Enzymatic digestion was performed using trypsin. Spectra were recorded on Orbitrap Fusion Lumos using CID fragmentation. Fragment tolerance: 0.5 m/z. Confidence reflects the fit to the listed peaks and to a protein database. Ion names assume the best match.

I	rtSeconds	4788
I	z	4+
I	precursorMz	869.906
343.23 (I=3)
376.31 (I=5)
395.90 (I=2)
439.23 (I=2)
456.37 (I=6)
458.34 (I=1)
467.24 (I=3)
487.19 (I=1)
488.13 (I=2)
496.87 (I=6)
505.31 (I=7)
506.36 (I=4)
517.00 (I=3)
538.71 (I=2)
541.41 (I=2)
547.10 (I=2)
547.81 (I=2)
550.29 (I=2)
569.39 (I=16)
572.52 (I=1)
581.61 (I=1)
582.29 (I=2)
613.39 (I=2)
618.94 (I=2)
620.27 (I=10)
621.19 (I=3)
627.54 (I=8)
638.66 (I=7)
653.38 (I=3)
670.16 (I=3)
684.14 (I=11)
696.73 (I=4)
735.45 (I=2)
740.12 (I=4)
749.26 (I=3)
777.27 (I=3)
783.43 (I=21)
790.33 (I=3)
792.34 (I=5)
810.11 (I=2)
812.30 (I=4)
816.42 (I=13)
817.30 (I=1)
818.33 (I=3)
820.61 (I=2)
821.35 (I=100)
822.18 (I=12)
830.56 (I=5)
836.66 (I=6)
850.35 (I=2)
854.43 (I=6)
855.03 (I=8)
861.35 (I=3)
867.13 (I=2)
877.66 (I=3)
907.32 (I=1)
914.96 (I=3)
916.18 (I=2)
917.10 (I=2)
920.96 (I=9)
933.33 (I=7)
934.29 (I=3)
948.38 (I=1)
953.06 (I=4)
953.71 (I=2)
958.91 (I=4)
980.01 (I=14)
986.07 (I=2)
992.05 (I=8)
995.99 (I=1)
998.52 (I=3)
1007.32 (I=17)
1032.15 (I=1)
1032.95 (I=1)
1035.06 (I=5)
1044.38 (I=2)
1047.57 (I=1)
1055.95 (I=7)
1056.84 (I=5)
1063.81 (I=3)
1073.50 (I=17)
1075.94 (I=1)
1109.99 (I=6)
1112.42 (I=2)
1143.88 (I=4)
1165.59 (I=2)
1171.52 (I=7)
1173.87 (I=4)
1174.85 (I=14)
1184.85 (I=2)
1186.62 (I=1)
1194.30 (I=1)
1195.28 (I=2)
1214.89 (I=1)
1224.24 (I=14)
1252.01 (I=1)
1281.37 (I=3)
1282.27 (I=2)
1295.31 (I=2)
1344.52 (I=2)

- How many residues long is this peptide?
  A total of 24 residues.

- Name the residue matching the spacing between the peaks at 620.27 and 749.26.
  Delta = 128.99; match: glutamate (E) (residue mass 129.04).

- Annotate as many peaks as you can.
  343.23 [b1], 376.31 [y1], 467.24 [y6-H3PO4^2+], 505.31 [y2], 620.27 [y3], 621.19 [y3 iso1], 653.38 [b3], 684.14 [b9^2+], 749.26 [y4], 783.43 [b17^3+], 790.33 [b4], 816.42 [b18^3+], 818.33 [y5-H3PO4], 933.33 [y6-H3PO4], 934.29 [y6-H3PO4 iso1], 980.01 [b14^2+], 1007.32 [y14^2+ or y15-H3PO4^2+], 1055.95 [y15^2+]

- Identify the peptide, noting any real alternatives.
  (tmt)-LYFHSDTC(cam)LPLRPQEMEVDS(ph)EDEK(tmt) [very high, 99%]

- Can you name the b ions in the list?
  b1, b3, b4, b9, b14, b17 and b18.

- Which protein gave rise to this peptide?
  Polycomb protein SUZ12 (SUZ12, Q15022), residues 564 to 587.

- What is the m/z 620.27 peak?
  Peak m/z 620.27 -> y3: the last 3 residues (DEK), charge 1+.

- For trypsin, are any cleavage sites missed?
  No missed sites.